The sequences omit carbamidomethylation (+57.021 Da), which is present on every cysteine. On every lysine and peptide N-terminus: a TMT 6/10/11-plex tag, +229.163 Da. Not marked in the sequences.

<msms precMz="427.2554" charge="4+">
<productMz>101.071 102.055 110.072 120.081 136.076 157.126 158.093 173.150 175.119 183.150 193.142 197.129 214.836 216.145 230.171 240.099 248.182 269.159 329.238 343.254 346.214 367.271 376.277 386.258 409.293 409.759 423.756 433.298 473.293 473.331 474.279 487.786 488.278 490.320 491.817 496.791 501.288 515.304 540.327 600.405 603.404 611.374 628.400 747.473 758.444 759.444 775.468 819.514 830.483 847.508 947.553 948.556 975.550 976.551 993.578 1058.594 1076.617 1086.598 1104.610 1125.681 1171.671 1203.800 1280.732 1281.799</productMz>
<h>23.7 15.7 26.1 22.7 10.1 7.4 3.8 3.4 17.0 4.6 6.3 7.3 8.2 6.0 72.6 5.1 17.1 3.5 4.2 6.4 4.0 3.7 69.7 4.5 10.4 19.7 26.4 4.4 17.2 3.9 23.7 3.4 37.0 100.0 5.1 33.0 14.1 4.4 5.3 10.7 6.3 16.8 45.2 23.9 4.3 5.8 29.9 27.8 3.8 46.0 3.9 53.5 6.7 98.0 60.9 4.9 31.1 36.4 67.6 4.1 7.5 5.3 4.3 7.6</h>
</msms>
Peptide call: RIEFAEQINK
Posterior probability: 99%
Molecular formula: C71[13C]8H130N18[15N]2O21 | Calculated mass: 1704.9928 Da | Precursor mass error: -0.2 ppm | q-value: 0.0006 | Source protein: Pinin (PNN, Q9H307) | Organism: Homo sapiens
Fragment assignments: 101.071 [Q immonium], 102.055 [E immonium], 120.081 [F immonium], 230.171 [cleaved tag], 376.277 [y1], 423.756 [b5++], 473.293 [y2-NH3], 488.278 [b6++], 490.320 [y2], 600.405 [a3], 603.404 [y3], 611.374 [b3-NH3], 628.400 [b3], 747.473 [a4], 758.444 [b4-NH3], 775.468 [b4], 947.553 [a6], 975.550 [b6]

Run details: The sample is from Homo sapiens. The sample: strain: iPSC line with NKX2-1 GFP and SFTPC tdTomato reporters; material: iPSC-derived alveolar epithelial type 2 cells; genotype: doxycycline-inducible KRAS G12D in AAVS1; extract: whole proteome; tmt mix: doxycycline vs vehicle. Cleavage enzyme: trypsin. The experiment used Q Exactive HF-X as its mass spectrometer. Fragments with a clear isotope pattern were recalculated as singly charged ions.